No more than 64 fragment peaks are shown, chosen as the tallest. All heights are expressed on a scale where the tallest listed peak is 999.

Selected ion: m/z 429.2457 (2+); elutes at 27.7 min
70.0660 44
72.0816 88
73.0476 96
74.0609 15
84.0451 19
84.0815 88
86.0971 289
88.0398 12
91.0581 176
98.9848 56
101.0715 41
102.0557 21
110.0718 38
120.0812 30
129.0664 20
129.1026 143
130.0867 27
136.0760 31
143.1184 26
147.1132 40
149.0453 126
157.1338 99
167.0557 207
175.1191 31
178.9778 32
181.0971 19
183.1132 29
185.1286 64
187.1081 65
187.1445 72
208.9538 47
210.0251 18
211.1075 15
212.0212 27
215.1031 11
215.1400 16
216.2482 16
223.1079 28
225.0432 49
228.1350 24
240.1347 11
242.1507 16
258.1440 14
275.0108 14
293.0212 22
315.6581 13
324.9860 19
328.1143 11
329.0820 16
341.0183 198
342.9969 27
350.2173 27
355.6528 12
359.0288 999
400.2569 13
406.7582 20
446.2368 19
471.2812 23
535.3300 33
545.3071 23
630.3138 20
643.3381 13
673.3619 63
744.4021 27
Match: IAGAVVRGD
Confidence: 70%
Peak labels:
70.0660 44 unassigned
72.0816 88 Imm-V
73.0476 96 unassigned
74.0609 15 unassigned
84.0451 19 unassigned
84.0815 88 unassigned
86.0971 289 Imm-L/I
88.0398 12 Imm-D
91.0581 176 unassigned
98.9848 56 unassigned
101.0715 41 unassigned
102.0557 21 unassigned
110.0718 38 unassigned
120.0812 30 unassigned
129.0664 20 unassigned
129.1026 143 unassigned
130.0867 27 unassigned
136.0760 31 unassigned
143.1184 26 unassigned
147.1132 40 unassigned
149.0453 126 unassigned
157.1338 99 a2
167.0557 207 unassigned
175.1191 31 unassigned
178.9778 32 unassigned
181.0971 19 unassigned
183.1132 29 unassigned
185.1286 64 b2
187.1081 65 unassigned
187.1445 72 unassigned
208.9538 47 unassigned
210.0251 18 unassigned
211.1075 15 unassigned
212.0212 27 unassigned
215.1031 11 unassigned
215.1400 16 unassigned
216.2482 16 unassigned
223.1079 28 unassigned
225.0432 49 unassigned
228.1350 24 unassigned
240.1347 11 unassigned
242.1507 16 b3
258.1440 14 unassigned
275.0108 14 unassigned
293.0212 22 unassigned
315.6581 13 unassigned
324.9860 19 unassigned
328.1143 11 unassigned
329.0820 16 unassigned
341.0183 198 unassigned
342.9969 27 unassigned
350.2173 27 unassigned
355.6528 12 unassigned
359.0288 999 unassigned
400.2569 13 unassigned
406.7582 20 unassigned
446.2368 19 y4
471.2812 23 unassigned
535.3300 33 unassigned
545.3071 23 y5
630.3138 20 unassigned
643.3381 13 unassigned
673.3619 63 y7
744.4021 27 y8

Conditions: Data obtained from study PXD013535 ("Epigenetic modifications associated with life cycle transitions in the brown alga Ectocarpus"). Source organism: Ectocarpus siliculosus. Conditions of this sample: strain: Ec32; material: histones from isolated nuclei; extract: acid-extracted histones, SDS-PAGE gel band, protease digest. Protein cleavage by trypsin. Fragmentation by HCD; spectra measured on Q Exactive HF-X.